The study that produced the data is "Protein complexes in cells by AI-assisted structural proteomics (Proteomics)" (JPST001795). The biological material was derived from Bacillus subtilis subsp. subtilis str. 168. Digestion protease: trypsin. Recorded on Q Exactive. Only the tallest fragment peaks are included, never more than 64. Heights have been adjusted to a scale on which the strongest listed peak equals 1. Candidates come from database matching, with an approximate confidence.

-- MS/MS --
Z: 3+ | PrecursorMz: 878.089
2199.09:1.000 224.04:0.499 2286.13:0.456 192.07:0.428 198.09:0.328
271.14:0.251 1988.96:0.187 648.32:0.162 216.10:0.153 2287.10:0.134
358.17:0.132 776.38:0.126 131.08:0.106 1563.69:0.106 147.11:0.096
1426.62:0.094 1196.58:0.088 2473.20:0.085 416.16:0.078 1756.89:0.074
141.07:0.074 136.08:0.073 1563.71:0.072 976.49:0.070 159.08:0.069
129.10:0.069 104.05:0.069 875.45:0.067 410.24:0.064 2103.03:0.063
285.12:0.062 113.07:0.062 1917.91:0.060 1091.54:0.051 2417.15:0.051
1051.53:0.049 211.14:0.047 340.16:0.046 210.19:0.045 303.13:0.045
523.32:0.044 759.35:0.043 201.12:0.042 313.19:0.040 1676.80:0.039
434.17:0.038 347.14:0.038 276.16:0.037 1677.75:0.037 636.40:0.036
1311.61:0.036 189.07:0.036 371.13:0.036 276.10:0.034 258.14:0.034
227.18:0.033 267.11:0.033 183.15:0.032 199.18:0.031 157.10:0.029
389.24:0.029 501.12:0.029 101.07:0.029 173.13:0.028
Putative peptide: GTGMSPLAQILHDN(+0.98)GYTVQGSDIEK
Certainty: very high
Matched intensity: 67%
Source protein: UDP-N-acetylmuramate--L-alanine ligase (murC, P40778)
Protein positions: 11-35
Protein's organism: Bacillus subtilis
Neutral mass: 2631.245 Da
Order not fixed by the main ion series: G1-T2, Q9-I10, G15-Y16, G20-D22
Fragment ions: 101.07 Q immonium; 104.05 M immonium; 129.10 y1-H2O+; 131.08 a2+; 136.08 Y immonium; 141.07 b2-H2O+; 147.11 y1+; 159.08 b2+; 173.13 int. TV-CO; 183.15 int. PL-CO; 189.07 int. GM; 198.09 b3-H2O+; 199.18 int. IL-CO; 201.12 int. TV; 211.14 int. PL; 216.10 b3+; 227.18 int. IL; 258.14 y2-H2O+; 276.10 int. GMS; 276.16 y2+; 313.19 int. LAQ; 347.14 b4+; 389.24 y3+; 410.24 int. PLAQ; 416.16 b5-H2O+; 434.17 b5+; 523.32 int. PLAQI; 636.40 int. PLAQIL; 648.32 y6+; 759.35 y7-NH3+; 776.38 y7+; 875.45 y8+; 976.49 y9+; 1051.53 y19++; 1091.54 y20-NH3++; 1196.58 y11+; 1311.61 y12+; 1426.62 y13+; 1563.69 y14+; 1676.80 y15+; 1917.91 y17+; 1988.96 y18+; 2199.09 y20+; 2286.13 y21+; 2417.15 y22+